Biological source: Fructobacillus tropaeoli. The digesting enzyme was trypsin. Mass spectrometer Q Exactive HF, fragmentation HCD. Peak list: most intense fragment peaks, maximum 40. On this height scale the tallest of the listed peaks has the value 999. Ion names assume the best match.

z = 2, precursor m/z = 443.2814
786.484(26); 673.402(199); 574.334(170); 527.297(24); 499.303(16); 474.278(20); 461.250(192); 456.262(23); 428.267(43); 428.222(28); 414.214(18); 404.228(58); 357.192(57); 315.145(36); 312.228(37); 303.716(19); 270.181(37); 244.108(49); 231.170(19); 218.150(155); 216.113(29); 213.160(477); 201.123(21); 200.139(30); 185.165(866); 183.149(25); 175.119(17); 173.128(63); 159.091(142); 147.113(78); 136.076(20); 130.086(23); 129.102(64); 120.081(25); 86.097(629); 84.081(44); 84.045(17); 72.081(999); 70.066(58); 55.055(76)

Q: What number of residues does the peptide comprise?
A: Residue count: 8.

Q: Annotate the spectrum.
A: 72.08 [immonium V] | 84.08 [immonium K-17] | 86.10 [immonium L/I] | 129.10 [y(1)-18] | 130.09 [y(1)-17] | 147.11 [y(1)] | 159.09 [immonium W] | 185.17 [a(2)] | 200.14 [y(2)-18] | 201.12 [y(2)-17] | 213.16 [b(2)] | 216.11 [int(GW-28)] | 218.15 [y(2)] | 244.11 [int(GW)] | 270.18 [int(VLG)] | 312.23 [b(3)] | 315.15 [int(GWA)] | 357.19 [int(LGW)] | 404.23 [y(3)] | 456.26 [int(VLGW)] | 461.25 [y(4)] | 574.33 [y(5)] | 673.40 [y(6)] | 786.48 [y(7)]

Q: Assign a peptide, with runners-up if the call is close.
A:
* VLVLGWAK: 99%